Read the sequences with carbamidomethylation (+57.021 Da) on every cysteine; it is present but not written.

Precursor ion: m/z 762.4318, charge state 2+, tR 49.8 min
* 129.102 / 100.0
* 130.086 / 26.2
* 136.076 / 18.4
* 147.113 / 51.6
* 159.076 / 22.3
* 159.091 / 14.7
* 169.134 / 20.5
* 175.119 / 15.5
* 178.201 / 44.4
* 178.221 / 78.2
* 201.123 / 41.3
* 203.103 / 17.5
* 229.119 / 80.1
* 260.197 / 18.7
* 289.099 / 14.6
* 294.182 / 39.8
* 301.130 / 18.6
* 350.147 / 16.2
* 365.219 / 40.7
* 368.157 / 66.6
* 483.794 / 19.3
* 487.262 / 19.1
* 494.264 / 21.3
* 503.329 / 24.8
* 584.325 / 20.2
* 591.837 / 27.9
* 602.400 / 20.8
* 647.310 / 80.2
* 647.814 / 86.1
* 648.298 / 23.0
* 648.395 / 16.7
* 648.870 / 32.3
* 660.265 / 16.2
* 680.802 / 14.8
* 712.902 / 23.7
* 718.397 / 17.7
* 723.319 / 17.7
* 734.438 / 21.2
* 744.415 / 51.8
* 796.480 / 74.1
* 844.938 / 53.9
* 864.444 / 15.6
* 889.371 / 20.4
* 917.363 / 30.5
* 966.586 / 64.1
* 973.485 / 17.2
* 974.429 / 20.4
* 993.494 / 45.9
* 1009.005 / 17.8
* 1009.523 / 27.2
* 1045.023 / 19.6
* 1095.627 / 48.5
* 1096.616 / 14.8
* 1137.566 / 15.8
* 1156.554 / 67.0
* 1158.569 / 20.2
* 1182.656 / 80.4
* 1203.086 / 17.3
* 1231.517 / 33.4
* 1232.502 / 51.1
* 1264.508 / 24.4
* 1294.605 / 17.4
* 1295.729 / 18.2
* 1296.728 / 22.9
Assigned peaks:
  147.113 y1 +K
  503.329 y4 +SLR
  602.400 y5 +V
  796.480 y7 +GH
  966.586 y9 +GL
  483.794 y9++
  1095.627 y10 +E
  1182.656 y11 +S
  591.837 y11++
  1295.729 y12 +I
  712.902 y13++ +E
  229.119 b2 +VE
  129.102 y1-H2O
  130.086 y1-NH3
  201.123 a2
  1296.728 y12 13C
Assignment: VEISEGLGHVSLRK - confident, 99%
Modified residues: none
Formula: C66H114N20O21
Matched intensity: 34%
Backbone bonds with an ion: 9 of 13
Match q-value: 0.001
Species: Macaca mulatta
Order not shown by the fragments: G6-L7, G8-H9, S11-R13
Likely interfering peptide: TEHYEEQIEAFK/2 at m/z 762.35, with y2 294.182, y3 365.219, b3 368.157, y4 494.264, b5 660.265, y7 864.444, b7 917.363, y8 993.494, y9 1156.554

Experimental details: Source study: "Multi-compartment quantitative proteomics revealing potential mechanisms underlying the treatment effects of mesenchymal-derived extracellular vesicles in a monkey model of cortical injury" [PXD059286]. Source species: Macaca mulatta. Sample conditions: material: depleted plasma; health: cortical injury of primary motor cortex; time: 14 days after injury (before second infusion). Digested with trypsin. The instrument was Orbitrap Fusion Lumos, and the fragmentation method was HCD.